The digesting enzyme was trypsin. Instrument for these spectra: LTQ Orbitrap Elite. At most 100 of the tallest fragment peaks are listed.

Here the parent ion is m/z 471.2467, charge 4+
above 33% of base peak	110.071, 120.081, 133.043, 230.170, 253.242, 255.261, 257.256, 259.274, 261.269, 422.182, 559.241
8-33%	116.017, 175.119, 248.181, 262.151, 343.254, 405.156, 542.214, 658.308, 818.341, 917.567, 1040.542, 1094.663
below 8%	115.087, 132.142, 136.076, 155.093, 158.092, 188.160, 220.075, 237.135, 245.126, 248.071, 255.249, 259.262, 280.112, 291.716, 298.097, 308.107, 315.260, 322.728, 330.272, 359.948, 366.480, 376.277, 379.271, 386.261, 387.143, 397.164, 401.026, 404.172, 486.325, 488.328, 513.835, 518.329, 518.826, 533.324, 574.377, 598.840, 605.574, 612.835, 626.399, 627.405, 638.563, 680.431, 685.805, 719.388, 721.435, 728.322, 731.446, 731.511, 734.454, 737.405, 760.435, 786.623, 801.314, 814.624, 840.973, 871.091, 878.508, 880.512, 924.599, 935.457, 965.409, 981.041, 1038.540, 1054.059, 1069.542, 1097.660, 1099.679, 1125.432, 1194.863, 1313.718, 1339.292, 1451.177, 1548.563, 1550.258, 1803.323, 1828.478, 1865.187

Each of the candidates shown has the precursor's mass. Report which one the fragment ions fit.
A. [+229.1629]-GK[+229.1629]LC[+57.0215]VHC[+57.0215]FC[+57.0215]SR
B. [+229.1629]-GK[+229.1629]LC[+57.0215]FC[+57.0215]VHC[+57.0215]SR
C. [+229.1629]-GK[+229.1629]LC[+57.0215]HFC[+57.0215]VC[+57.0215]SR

Selected: B, [+229.1629]-GK[+229.1629]LC[+57.0215]FC[+57.0215]VHC[+57.0215]SR.

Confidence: 99%
Peaks accounted for: 110.071: immonium H; 120.081: immonium F; 133.043: immonium C(cam); 158.092: y_1-NH3; 175.119: y_1; 230.170: intact tag; 245.126: y_2-NH3; 262.151: y_2; 322.728: b_2++; 379.271: b_3++; 397.164: int C[+57.0215]VH; 404.172: y_3-H2O; 405.156: y_3-NH3; 422.182: y_3; 542.214: y_4-NH3; 559.241: y_4; 612.835: b_6++; 658.308: y_5; 801.314: y_6-NH3; 818.341: y_6; 917.567: b_4; 965.409: y_7; 1125.432: y_8